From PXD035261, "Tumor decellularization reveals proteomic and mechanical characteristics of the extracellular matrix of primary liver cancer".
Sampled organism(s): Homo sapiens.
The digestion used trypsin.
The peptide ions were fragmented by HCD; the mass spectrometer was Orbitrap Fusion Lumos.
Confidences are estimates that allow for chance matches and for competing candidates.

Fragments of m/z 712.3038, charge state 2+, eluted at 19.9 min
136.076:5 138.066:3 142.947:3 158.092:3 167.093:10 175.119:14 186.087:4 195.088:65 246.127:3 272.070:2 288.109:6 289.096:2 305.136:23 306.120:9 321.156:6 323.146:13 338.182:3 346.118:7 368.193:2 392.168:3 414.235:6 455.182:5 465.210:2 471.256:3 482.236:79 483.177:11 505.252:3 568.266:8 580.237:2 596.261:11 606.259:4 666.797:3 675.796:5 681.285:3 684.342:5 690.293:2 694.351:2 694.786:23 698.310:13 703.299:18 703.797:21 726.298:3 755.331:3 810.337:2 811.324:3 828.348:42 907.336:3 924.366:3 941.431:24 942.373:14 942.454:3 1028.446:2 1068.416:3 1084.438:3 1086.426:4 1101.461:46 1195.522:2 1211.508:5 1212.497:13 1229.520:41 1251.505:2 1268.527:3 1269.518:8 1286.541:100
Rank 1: unknown
Precursor neutral mass: 1422.593 Da